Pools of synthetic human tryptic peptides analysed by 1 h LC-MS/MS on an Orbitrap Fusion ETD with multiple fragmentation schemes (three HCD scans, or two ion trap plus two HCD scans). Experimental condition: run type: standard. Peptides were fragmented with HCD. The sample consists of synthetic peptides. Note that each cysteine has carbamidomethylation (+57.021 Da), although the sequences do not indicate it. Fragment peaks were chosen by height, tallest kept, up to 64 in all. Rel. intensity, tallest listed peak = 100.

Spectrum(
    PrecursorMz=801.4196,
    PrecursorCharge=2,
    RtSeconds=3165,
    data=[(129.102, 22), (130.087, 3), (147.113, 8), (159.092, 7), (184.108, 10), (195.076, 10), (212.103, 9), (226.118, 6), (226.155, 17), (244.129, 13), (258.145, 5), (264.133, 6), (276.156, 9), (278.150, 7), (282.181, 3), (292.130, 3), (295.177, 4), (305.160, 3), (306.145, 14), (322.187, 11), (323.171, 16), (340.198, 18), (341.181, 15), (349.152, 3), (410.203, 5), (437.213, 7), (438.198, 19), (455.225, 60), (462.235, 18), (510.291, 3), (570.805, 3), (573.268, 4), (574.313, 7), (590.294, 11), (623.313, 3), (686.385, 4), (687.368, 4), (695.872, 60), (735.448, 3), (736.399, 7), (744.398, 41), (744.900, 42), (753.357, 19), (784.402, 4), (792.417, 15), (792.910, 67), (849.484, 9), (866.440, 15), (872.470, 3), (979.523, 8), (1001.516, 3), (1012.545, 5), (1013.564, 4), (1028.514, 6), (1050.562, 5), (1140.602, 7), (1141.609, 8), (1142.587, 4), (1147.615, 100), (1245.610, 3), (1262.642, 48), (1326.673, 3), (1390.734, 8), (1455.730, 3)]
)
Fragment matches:
  129.102 y(1)-H2O
  130.087 y(1)-NH3
  147.113 y(1)
  159.092 imm. W
  184.108 a(2)
  195.076 b(2)-NH3
  212.103 b(2)
  226.155 internal PK
  244.129 internal KD
  258.145 y(2)-H2O
  264.133 internal YQ-CO
  276.156 y(2)
  282.181 internal PAL
  292.130 internal YQ
  322.187 b(3)-H2O
  323.171 b(3)-NH3
  340.198 b(3)
  341.181 internal PKD
  437.213 b(4)-H2O
  438.198 b(4)-NH3
  455.225 b(4)
  462.235 y(3)
  570.805 b(10)++
  573.268 y(4)-NH3
  574.313 y(9)++
  590.294 y(4)
  623.313 b(6)
  686.385 internal PALLYQ
  695.872 y(11)++
  736.399 b(7)
  744.398 y(12)++
  744.900 y(12)++ iso1
  753.357 y(5)
  792.417 prec-H2O++
  792.910 prec-NH3++
  849.484 b(8)
  866.440 y(6)
  979.523 y(7)
  1012.545 b(9)
  1050.562 y(8)
  1140.602 b(10)
  1141.609 b(10) iso1
  1147.615 y(9)
  1245.610 y(10)-NH3
  1262.642 y(10)
  1326.673 b(11)
  1390.734 y(11)
  1455.730 b(12)
Best hit: NPKDPALLYQWEK
Confidence: near certain, 99%
Other candidates: -
Modified residues: none
Error: -0.2 ppm
Matched intensity: 92%
Residues whose order the peaks leave open: none